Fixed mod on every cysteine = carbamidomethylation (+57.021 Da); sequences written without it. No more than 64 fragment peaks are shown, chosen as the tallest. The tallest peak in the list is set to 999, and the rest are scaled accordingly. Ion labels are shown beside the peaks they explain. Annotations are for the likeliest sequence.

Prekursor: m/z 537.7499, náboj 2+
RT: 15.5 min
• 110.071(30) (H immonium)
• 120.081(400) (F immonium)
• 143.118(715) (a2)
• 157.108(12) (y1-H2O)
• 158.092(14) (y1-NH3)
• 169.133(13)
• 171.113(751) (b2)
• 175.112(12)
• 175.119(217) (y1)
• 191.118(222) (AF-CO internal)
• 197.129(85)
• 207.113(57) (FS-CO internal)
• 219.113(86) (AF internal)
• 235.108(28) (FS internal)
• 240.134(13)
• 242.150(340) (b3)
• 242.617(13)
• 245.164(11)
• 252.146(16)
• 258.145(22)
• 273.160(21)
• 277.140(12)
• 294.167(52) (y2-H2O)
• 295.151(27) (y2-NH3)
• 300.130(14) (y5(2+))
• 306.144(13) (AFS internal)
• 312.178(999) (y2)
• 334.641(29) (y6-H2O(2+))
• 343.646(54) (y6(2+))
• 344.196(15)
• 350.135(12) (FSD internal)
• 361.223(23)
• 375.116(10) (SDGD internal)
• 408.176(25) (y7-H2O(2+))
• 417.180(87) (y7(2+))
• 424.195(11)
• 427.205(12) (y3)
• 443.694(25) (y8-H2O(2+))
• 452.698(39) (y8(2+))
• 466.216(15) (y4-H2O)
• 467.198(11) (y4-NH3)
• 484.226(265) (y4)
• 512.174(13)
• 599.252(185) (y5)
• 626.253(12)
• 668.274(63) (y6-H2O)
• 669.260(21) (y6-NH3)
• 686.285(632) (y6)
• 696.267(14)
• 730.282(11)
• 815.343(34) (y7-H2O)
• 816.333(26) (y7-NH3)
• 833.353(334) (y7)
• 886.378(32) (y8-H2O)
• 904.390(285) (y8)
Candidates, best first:
  GLAFSDGDHR - very strong
Modifications: none
Calculated mass: 1073.4890 Da
Precursor neutral mass: 1073.485 Da
Cleavage: one end was not made by the enzyme
Residues whose order the peaks leave open: G1-L2

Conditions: Enzymatic digestion was performed using trypsin. Note that the instrument was Q Exactive.